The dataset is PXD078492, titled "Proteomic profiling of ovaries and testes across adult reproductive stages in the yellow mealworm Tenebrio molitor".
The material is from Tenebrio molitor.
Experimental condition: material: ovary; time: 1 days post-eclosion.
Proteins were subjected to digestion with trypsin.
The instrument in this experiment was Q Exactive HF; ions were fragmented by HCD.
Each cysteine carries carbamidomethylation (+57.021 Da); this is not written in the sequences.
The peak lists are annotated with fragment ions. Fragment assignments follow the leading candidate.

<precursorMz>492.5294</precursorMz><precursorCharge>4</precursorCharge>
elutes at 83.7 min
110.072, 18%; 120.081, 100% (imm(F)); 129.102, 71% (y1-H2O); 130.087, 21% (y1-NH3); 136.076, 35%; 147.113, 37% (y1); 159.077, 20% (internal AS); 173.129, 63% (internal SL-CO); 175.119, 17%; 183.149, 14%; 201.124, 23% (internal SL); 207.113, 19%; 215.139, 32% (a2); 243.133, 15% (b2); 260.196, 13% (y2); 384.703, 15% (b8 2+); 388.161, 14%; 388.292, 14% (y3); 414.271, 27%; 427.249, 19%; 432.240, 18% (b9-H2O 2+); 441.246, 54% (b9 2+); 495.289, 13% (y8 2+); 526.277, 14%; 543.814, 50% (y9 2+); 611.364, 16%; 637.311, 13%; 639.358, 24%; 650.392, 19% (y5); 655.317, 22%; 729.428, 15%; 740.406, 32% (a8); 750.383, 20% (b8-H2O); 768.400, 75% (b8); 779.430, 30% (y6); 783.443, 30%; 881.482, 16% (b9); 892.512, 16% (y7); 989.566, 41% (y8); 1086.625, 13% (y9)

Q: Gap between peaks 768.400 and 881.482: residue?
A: The interval measures 113.082 and matches leucine or isoleucine (L/I), residue mass 113.084.

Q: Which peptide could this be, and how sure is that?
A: IEGRPGASLPPLEFDKLK
ID confidence: almost certain, 99%
Could also be: n/a

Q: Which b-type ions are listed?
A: b2, b8 and b9.